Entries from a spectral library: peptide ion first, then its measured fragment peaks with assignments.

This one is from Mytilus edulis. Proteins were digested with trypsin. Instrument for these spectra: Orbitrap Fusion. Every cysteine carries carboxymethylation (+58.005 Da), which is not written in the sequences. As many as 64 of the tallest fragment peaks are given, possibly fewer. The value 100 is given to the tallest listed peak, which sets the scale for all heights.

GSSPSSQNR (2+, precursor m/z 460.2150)
99.055	4	?
117.066	4	a2
127.051	4	b2-18
129.103	4	?
139.087	4	?
145.061	5	b2
147.113	5	?
157.062	3	?
157.098	22	int(SP-28)
167.057	4	?
167.082	4	int(SP-18)
168.076	4	?
169.061	7	?
175.119	7	y1
185.093	22	int(SP)
186.087	4	?
196.072	2	?
214.083	24	b3-18
218.151	13	?
224.105	4	?
225.044	3	?
236.104	3	?
240.097	2	?
243.134	2	?
254.115	12	?
255.114	2	?
272.132	4	?
287.142	4	y5-18^2
289.164	7	y2
299.064	2	?
301.143	2	?
326.664	5	?
335.668	8	y6-18^2
336.161	3	y6-17^2
344.674	84	y6^2
355.667	2	?
361.663	3	?
364.672	5	?
370.179	5	?
370.677	5	?
371.169	3	?
375.989	2	?
379.185	36	y7-18^2
388.190	8	y7^2
400.191	3	y3-17
407.697	5	?
417.224	12	y3
420.827	2	?
438.837	2	?
442.268	15	?
479.425	2	?
486.243	4	y4-18
487.229	3	y4-17
504.255	52	y4
569.846	2	?
571.697	2	?
573.276	14	y5-18
574.272	5	?
591.288	100	y5
601.273	14	?
670.331	5	y6-18
671.319	9	y6-17
688.340	87	y6
775.376	9	y7
How sure: secure, 99%

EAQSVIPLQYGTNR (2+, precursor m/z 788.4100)
173.505	4	?
183.076	2	b2-18
198.087	2	int(QS-18)
200.103	3	int(AQ)
201.087	1	b2
216.098	2	int(QS)
243.135	1	?
269.125	1	?
282.182	1	?
297.157	2	int(QSV-18)
298.140	3	?
311.136	8	b3-18
314.171	1	?
315.167	2	int(QSV)
329.147	5	b3
339.205	1	int(PLQ)
368.193	1	?
369.178	5	?
380.158	11	?
383.195	2	?
386.204	1	int(AQSV)
387.186	1	?
398.169	10	b4-18
411.227	2	?
416.180	2	b4
447.233	3	y4
451.231	3	?
452.217	1	?
469.243	3	?
470.233	1	?
474.751	3	y8^2
479.228	7	?
480.223	1	?
487.254	3	a5
497.238	13	b5-18
515.249	5	b5
610.306	6	?
628.332	2	b6
679.370	1	y12-18^2
738.357	3	y6
851.443	2	y7
930.487	1	y8-18
931.475	3	y8-17
948.495	100	y8
1043.572	1	y9-18
1044.551	1	y9-17
1061.580	43	y9
1160.648	6	y10
1247.681	12	y11
How sure: secure, 99%

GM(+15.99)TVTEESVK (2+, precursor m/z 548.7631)
113.126	10	?
124.040	61	?
129.103	29	y1-18
147.113	17	y1
161.348	13	?
173.129	16	?
173.508	57	?
175.838	12	?
188.038	27	?
205.065	50	b2
234.428	16	?
288.103	28	b3-18
333.218	14	y3
359.178	17	?
422.131	18	?
462.257	16	y4
507.753	20	?
516.768	21	prec-64^2
540.264	14	?
663.329	39	?
692.349	100	y6
791.412	33	y7
792.431	21	?
892.468	76	y8
How sure: secure, 99%

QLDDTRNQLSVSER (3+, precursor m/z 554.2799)
158.093	3	y1-17
159.114	5	?
175.120	21	y1
186.088	4	?
196.146	24	?
197.129	33	?
214.156	16	a2
217.083	4	int(DT)
224.141	8	b2-18
225.124	9	b2-17
242.151	3	b2
304.163	2	y2
339.168	7	b3-18
340.154	6	b3-17
374.170	6	y3-17
389.227	3	?
391.196	23	y3
404.686	4	?
413.197	4	b7-18^2
413.693	6	b7-17^2
454.196	20	b4-18
463.232	3	?
468.716	3	?
477.229	7	b8-18^2
477.724	11	b8-17^2
490.265	19	y4
500.261	4	int(TRNQ)
533.772	3	b9-18^2
534.273	4	b9-18^2+i
542.274	4	?
542.607	7	?
544.797	6	y9^2
548.280	77	prec-18^3
556.229	3	b5-17
559.287	3	y5-18
573.309	4	?
577.297	90	y5
586.318	3	y10-18^2
586.810	9	y10-17^2
595.322	100	y10^2
615.288	2	?
644.323	4	y11-17^2
652.835	20	y11^2
690.382	20	y6
694.322	3	?
701.348	4	y12-18^2
701.838	7	y12-17^2
702.331	7	?
710.349	66	y12^2
712.331	8	b6-17
713.315	3	?
730.315	3	?
766.891	17	y13^2
798.378	3	?
808.355	3	?
818.437	4	y7
822.413	3	?
826.373	14	b7-17
843.400	8	b7
926.435	5	?
932.482	6	y8
937.412	3	?
954.432	24	b8-17
1245.562	3	?
How sure: secure, 99%

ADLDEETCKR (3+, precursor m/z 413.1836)
115.087	14	?
119.029	15	?
121.637	19	?
129.055	34	?
141.066	74	?
142.232	17	?
159.075	23	a2
175.119	44	y1
183.113	22	?
187.072	23	b2
196.562	23	?
201.124	100	int(DL-28)
203.016	24	?
217.083	35	int(DE-28)
229.121	38	int(DL)
230.889	25	?
245.078	24	int(DE)
301.146	31	?
303.215	23	y2
321.415	24	?
361.311	31	?
403.181	41	y6-18^2
464.235	32	y3
565.280	76	y4
694.322	77	y5
823.364	41	y6
921.356	27	?
938.392	76	y7
939.381	40	?
1118.506	29	?
How sure: secure, 99%

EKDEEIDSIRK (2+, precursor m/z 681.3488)
129.103	59	y1-18
147.114	3	y1
175.120	3	?
195.114	3	?
222.124	16	?
223.107	3	?
239.096	3	?
240.135	60	b2-18
245.078	3	int(DE)
258.146	8	b2
272.126	4	?
303.216	8	y2
337.153	8	?
355.163	23	b3-18
373.174	18	b3
374.121	9	int(DEE)
375.238	8	?
401.171	4	?
416.299	4	y3
456.212	3	?
466.195	7	?
484.206	9	b4-18
490.265	5	?
502.216	8	b4
503.333	42	y4
541.198	4	?
552.783	15	y9^2
559.216	3	?
577.223	3	?
585.246	3	?
595.237	4	?
599.304	3	?
599.789	3	b10-17^2
600.354	3	y5-18
603.351	6	?
607.819	3	y10-18^2
608.303	23	b10^2
613.251	11	b5-18
616.831	18	y10^2
617.324	23	?
617.808	9	?
618.360	52	y5
619.255	4	?
631.258	5	b5
663.343	14	?
672.348	98	prec-18^2
672.713	3	?
698.338	5	?
726.334	7	b6-18
731.444	45	y6
732.435	15	?
841.360	6	b7-18
843.458	3	y7-17
859.364	5	b7
860.487	37	y7
861.477	18	?
862.445	3	?
958.440	3	?
971.512	7	y8-18
976.463	14	?
989.530	39	y8
1086.548	9	y9-18
1104.556	100	y9
1215.587	3	b10
How sure: secure, 99%